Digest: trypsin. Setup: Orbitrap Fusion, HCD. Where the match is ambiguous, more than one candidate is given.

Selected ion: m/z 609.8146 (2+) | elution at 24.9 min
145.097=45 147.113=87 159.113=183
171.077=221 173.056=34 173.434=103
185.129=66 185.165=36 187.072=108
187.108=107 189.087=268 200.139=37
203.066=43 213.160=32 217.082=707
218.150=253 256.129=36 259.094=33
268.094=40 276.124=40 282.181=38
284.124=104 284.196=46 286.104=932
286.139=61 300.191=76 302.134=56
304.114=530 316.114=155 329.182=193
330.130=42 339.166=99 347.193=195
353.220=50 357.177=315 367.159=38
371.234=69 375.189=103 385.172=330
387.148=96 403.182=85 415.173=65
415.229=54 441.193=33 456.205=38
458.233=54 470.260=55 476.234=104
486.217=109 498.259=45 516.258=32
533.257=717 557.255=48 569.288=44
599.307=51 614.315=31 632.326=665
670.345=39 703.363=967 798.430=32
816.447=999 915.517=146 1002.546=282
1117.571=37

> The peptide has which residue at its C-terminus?
Lysine [K].

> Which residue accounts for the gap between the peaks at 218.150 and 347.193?
For a gap of 129.043, the match is glutamate (E), with residue mass 129.043.

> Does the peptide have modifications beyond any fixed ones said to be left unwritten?
None to report.

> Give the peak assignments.
m/z 147.11: y1 +K
m/z 218.15: y2 +A
m/z 347.19: y3 +E
m/z 476.23: y4 +E
m/z 533.26: y5 +G
m/z 632.33: y6 +V
m/z 703.36: y7 +A
m/z 816.45: y8 +L
m/z 915.52: y9 +V
m/z 1002.55: y10 +S
m/z 1117.57: y11 +D
m/z 217.08: b2 +TD
m/z 304.11: b3 +S
m/z 403.18: b4 +V
m/z 200.14: y2-H2O
m/z 329.18: y3-H2O
m/z 614.32: y6-H2O
m/z 798.43: y8-H2O
m/z 286.10: b3-H2O
m/z 385.17: b4-H2O
m/z 498.26: b5-H2O
m/z 569.29: b6-H2O
m/z 189.09: a2
m/z 375.19: a4
m/z 159.11: SV-CO internal
m/z 185.13: LA internal
m/z 185.17: VL-CO internal
m/z 187.07: GE internal
m/z 187.11: SV internal
m/z 203.07: DS internal
m/z 213.16: VL internal
m/z 259.09: EE internal
m/z 282.18: SVL-H2O internal
m/z 284.12: DSV-H2O internal
m/z 284.20: VLA internal
m/z 286.14: VGE internal
m/z 300.19: SVL internal
m/z 302.13: DSV internal
m/z 316.11: GEE internal
m/z 330.13: EEA internal
m/z 357.18: AVGE internal
m/z 387.15: GEEA internal

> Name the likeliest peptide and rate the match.
* TDSVLAVGEEAK (prob. 0.99)

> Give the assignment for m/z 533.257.
Ion y5 is the peak at m/z 533.257: the last 5 residues (GEEAK), charge 1+.

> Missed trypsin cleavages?
No missed cleavages.

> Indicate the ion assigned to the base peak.
m/z 816.447 = y8; the last 8 residues (LAVGEEAK), charge 1+.